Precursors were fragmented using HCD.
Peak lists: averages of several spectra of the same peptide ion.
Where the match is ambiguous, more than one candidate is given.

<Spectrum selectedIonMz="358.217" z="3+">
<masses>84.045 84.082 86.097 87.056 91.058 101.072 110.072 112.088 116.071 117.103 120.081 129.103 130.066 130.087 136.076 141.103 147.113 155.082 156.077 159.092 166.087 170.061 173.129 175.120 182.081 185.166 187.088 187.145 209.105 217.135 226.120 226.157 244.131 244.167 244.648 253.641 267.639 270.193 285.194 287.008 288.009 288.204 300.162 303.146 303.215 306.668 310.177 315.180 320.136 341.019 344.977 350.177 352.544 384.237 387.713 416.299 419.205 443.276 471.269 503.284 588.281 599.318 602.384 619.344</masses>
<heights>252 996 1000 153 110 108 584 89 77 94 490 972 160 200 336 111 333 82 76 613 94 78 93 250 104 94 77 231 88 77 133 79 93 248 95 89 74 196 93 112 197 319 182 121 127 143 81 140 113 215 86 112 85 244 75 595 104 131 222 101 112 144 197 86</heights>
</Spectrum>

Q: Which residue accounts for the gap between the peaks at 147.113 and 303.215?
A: The spacing comes out at 156.102. That corresponds to arginine (R), residue mass 156.101.

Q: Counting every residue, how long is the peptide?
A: Its length is 8 residues.

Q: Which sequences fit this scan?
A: RLNSWLRK, probability 0.99

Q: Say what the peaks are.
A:
mz,ion
84.082,Imm-K-17
86.097,Imm-L/I
87.056,Imm-N
112.088,Imm-R-17
129.103,y1-18
130.087,y1-17
147.113,y1
159.092,Imm-W
270.193,b2
303.215,y2
352.544,precursor-17^3
384.237,b3
416.299,y3
443.276,a4
471.269,b4
602.384,y4

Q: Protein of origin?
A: Cell division protein FtsA (ftsA, P0ABH0), residues 411 to 418.

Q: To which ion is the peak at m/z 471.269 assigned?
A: The ion observed at m/z 471.269 is b4. It represents the first 4 residues (RLNS), charge 1+.